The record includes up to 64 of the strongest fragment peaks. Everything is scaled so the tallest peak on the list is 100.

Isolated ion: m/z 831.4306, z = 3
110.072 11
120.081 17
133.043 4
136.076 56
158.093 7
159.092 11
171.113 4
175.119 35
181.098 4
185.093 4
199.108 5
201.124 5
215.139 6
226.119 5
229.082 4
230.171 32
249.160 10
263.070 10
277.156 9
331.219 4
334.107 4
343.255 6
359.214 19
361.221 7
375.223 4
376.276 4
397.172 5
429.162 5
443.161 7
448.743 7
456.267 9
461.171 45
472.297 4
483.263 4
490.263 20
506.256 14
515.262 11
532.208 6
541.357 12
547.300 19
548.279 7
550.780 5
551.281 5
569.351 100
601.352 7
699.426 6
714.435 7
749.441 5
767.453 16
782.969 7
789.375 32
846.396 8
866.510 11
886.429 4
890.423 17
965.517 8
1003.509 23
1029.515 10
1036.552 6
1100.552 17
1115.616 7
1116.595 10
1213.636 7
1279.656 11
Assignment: (+229.16)-EPLPTM(+15.99)DAIYLITPSDESVR
ID confidence: high
Molecular formula: C107[13C]4H179N24[15N]O37S; Calculated monoisotopic mass: 2491.2719 Da; Mass error: -0.8 ppm; Share of listed intensity explained: 73%; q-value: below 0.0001; Measured neutral mass: 2491.270 Da; Order not fixed by the main ion series: P4-T5, M6-D7, P14-D16, S18-V19
Fragment annotation: 136.08 -> immonium Y, 158.09 -> y1-NH3, 171.11 -> internal PT-CO, 175.12 -> y1, 181.10 -> internal PT-H2O, 185.09 -> internal PS, 199.11 -> internal PT, 215.14 -> internal IT, 230.17 -> cleaved tag, 249.16 -> internal IY-CO, 263.07 -> internal M(+15.99)D, 277.16 -> internal IY, 331.22 -> a1, 334.11 -> internal M(+15.99)DA, 359.21 -> b1, 361.22 -> y3, 429.16 -> internal PSDE, 456.27 -> b2, 461.17 -> internal PTM(+15.99)D, 490.26 -> y4, 532.21 -> internal PTM(+15.99)DA, 541.36 -> a3, 569.35 -> b3, 749.44 -> b5-H2O, 767.45 -> b5, 789.38 -> y7, 890.42 -> y8, 965.52 -> b7-CH4SO, 1003.51 -> y9, 1029.52 -> b7, 1036.55 -> b8-CH4SO, 1100.55 -> b8, 1116.60 -> y10, 1213.64 -> b9, 1279.66 -> y11

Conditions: This one is from Drosophila melanogaster. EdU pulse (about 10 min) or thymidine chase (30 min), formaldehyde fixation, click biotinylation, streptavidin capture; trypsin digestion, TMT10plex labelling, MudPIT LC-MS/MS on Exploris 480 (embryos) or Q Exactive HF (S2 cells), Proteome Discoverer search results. The proteins were cleaved with trypsin. Peptide fragmentation: HCD.